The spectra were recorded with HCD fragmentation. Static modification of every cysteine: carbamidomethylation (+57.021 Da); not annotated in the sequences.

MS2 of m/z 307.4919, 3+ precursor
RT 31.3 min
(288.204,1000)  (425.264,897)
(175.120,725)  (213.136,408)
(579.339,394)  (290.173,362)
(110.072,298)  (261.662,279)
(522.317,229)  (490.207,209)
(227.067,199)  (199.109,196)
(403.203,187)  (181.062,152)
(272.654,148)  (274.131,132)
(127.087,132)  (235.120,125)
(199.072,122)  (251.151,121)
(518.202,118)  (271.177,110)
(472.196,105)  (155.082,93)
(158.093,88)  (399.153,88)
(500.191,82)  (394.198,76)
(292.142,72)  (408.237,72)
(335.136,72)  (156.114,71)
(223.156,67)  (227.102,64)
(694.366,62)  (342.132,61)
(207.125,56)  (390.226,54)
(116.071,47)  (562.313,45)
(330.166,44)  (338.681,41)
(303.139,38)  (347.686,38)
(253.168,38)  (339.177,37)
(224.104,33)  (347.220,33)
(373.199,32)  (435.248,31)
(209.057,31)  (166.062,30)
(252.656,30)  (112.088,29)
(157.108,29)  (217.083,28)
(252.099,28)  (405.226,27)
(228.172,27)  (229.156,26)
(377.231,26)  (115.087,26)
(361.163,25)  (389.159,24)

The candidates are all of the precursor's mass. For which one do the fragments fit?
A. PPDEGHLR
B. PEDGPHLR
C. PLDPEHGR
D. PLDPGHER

Answer: B

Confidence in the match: 99%
Assignments: 110.072 Imm-H, 112.088 Imm-R-NH3, 127.087 GP-CO internal, 155.082 GP internal, 157.108 y1-H2O, 158.093 y1-NH3, 175.120 y1, 199.109 a2, 207.125 PH-CO internal, 213.136 y3^2+, 223.156 HL-CO internal, 227.102 b2, 235.120 PH internal, 251.151 HL internal, 261.662 y4^2+, 271.177 y2-NH3, 288.204 y2, 290.173 y5^2+, 292.142 GPH internal, 338.681 y6-H2O^2+, 339.177 y6-NH3^2+, 342.132 b3, 347.686 y6^2+, 399.153 b4, 403.203 y7-H2O^2+, 405.226 GPHL internal, 408.237 y3-NH3, 425.264 y3, 522.317 y4, 562.313 y5-NH3, 579.339 y5, 694.366 y6